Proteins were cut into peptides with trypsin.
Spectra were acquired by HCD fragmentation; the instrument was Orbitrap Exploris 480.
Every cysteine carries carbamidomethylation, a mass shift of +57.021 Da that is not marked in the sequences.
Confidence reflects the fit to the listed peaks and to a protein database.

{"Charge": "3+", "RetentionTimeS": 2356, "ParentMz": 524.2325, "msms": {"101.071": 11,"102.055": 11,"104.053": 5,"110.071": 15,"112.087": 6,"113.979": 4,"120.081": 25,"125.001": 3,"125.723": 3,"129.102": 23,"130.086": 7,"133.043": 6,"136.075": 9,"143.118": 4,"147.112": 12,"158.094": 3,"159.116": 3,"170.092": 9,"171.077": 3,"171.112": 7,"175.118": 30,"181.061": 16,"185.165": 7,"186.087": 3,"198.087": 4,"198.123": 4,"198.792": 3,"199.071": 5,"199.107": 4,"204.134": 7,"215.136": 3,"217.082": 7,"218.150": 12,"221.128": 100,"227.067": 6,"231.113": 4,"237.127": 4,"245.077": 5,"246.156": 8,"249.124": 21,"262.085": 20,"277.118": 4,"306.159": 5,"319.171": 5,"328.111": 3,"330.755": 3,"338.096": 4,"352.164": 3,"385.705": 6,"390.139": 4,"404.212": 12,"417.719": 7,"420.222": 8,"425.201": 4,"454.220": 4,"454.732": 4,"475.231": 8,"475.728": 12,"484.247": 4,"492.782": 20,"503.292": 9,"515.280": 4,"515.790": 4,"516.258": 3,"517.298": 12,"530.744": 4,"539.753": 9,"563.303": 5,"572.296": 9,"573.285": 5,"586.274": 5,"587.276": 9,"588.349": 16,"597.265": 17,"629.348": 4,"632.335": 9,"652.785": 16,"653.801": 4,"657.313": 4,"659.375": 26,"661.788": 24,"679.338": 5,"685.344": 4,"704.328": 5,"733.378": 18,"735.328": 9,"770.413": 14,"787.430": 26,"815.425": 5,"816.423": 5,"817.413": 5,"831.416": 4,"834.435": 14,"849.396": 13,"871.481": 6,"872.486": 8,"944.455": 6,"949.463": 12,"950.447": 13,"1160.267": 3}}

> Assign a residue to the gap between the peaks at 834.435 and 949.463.
The spacing of 115.028 matches aspartate (D), whose residue mass is 115.027.

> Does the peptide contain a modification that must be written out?
No modifications to list.

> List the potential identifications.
{"TFEDEDTTEEKAR": 0.99}

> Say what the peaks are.
E immonium (102.06), R-NH3 immonium (112.09), F immonium (120.08), y1-NH3 (158.09), y1 (175.12), a2 (221.13), b2-H2O (231.11), y2 (246.16), b2 (249.12), y7^2+ (417.72), y8^2+ (475.23), y4 (503.29), y9-H2O^2+ (530.74), y9^2+ (539.75), y10^2+ (597.27), y5 (632.34), y11-H2O^2+ (652.79), y11^2+ (661.79), y6 (733.38), y12^2+ (735.33), y7-H2O (816.42), y7-NH3 (817.41), y7 (834.44), y8 (949.46)
Probable second peptide in the scan: NM[Oxidation]QAALGEAK (2+, m/z 524.76): y1 (147.11), y2 (218.15), b2 (262.09), y4 (404.21), y5 (517.30), y7 (659.38), y8 (787.43)